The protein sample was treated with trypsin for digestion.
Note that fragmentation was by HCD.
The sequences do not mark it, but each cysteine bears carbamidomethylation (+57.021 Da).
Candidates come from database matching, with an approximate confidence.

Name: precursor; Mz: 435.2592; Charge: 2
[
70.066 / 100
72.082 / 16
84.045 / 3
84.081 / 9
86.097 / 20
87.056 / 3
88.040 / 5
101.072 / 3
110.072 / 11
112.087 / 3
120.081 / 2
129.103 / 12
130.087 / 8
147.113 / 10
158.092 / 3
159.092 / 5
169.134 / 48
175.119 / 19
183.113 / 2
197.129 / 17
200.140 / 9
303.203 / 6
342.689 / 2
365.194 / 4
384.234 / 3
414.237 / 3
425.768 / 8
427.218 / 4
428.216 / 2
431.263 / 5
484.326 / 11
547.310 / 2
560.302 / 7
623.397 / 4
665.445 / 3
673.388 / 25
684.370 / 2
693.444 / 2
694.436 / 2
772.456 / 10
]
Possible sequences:
  PVIEQGVK	99%
Modified residues: none; Molecular formula: C39H68N10O12; Theoretical neutral mass: 868.5018 Da; Explained intensity: 73%; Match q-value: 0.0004; Observed mass: 868.504 Da; Stretches of unproven order: G6-V7
Annotated peaks: 147.11 [y1], 303.20 [y3], 431.26 [y4], 560.30 [y5], 673.39 [y6], 772.46 [y7], 197.13 [b2], 129.10 [y1-H2O], 130.09 [y1-NH3], 414.24 [y4-NH3], 169.13 [a2], 428.22 [int(IEQG)], 70.07 [P immonium], 72.08 [V immonium], 84.05 [E-H2O immonium], 84.08 [K-NH3 immonium], 86.10 [L/I immonium], 101.07 [Q immonium]